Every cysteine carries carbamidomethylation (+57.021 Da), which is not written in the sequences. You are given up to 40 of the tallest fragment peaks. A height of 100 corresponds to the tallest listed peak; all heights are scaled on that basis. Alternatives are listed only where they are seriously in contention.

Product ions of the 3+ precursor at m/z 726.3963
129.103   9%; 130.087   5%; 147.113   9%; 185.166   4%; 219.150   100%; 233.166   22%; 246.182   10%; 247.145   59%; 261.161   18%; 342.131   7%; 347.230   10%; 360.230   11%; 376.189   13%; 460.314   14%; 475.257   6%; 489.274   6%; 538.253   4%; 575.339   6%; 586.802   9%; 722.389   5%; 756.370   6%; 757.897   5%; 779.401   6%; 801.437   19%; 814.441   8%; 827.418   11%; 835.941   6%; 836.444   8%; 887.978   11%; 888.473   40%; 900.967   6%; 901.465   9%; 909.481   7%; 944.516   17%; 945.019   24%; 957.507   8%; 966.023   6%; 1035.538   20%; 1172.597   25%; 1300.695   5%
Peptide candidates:
  FVIFLDVK[Carbamyl]HFSPEDLTVK, probability 0.70
  something unlisted, probability 0.30
Observed mass: 2176.167 Da
Fragment annotation: y1-H2O 129.103 | y1-NH3 130.087 | y1 147.113 | a2 219.150 | int(IF-CO) 233.166 | y2 246.182 | b2 247.145 | int(IF) 261.161 | int(PED) 342.131 | y3 347.230 | b3 360.230 | int(FLD) 376.189 | y4 460.314 | int(FLDV) 475.257 | int(IFLD) 489.274 | y5 575.339 | y10 2+ 586.802 | y13 2+ 779.401 | y7 801.437 | y14 2+ 835.941 | y14 2+ isotope 836.444 | y8 888.473 | y15-NH3 2+ 900.967 | y15-NH3 2+ isotope 901.465 | y15 2+ 909.481 | y16 2+ 966.023 | y9 1035.538 | y10 1172.597

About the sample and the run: The biological material was derived from Homo sapiens. Experimental condition: material: lens fiber cells; extract: urea-insoluble fraction; lens region: inner nucleus. The digest was prepared with trypsin. Peptides were fragmented with HCD and the spectra were recorded on Q Exactive.